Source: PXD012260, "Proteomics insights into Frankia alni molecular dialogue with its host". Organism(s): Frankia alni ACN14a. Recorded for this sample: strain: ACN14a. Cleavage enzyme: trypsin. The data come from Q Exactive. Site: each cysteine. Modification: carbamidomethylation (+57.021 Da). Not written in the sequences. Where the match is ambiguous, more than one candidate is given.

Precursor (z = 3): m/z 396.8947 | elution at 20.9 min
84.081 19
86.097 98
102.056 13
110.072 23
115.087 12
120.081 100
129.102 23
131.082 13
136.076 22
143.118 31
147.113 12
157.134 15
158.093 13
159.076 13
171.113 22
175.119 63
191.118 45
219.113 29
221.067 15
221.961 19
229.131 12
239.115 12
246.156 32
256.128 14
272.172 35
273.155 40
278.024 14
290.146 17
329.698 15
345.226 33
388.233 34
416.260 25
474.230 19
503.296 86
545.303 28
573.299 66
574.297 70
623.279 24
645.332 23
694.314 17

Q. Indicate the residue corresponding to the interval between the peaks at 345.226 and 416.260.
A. The observed gap, 71.034, agrees with the residue mass of alanine (A), 71.037.

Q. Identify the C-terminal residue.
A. That is arginine (R).

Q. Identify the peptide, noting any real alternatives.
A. TSREVISAVAR, 99%

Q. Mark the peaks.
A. 86.097 imm. L/I, 503.296 y5, 573.299 b5, 175.119 y1, 345.226 y3, 246.156 y2, 545.303 a5, 416.260 y4, 474.230 b4, 158.093 y1-NH3, 102.056 imm. E, 229.131 y2-NH3

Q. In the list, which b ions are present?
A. b4 and b5.